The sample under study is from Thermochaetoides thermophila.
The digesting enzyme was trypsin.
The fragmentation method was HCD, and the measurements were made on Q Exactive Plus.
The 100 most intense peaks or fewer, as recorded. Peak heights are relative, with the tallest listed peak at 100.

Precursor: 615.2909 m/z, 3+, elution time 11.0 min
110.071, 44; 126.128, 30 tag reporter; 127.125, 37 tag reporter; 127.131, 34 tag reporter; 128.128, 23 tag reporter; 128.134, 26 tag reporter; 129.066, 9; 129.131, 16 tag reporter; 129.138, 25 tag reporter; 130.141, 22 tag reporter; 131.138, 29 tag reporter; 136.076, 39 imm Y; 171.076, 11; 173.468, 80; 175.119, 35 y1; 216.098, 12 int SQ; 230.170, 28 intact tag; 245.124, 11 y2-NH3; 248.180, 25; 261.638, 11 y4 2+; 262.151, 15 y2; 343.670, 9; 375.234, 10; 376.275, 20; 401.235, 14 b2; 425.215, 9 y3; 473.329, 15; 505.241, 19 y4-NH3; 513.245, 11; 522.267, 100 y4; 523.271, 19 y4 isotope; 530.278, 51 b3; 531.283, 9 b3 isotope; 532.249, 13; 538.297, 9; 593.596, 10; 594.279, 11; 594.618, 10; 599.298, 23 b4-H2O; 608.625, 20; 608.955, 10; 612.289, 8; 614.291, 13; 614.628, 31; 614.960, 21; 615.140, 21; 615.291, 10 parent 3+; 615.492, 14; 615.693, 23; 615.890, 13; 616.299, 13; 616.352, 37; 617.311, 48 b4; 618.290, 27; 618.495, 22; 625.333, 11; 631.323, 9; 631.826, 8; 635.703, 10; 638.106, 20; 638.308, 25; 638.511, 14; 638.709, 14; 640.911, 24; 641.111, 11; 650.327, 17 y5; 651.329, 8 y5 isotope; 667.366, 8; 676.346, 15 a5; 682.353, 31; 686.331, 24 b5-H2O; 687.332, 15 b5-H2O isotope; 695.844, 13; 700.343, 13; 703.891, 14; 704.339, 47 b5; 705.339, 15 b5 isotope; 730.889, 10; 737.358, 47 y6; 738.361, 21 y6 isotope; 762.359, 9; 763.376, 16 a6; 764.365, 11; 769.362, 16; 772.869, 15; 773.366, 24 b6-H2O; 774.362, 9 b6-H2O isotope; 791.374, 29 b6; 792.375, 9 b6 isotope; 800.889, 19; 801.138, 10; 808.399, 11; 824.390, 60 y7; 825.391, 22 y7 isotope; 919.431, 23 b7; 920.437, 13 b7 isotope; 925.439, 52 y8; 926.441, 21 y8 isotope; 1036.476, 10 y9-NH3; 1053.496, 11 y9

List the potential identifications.
- [+229.1629]-NGESSSQTSSQPYSR - secure, 99%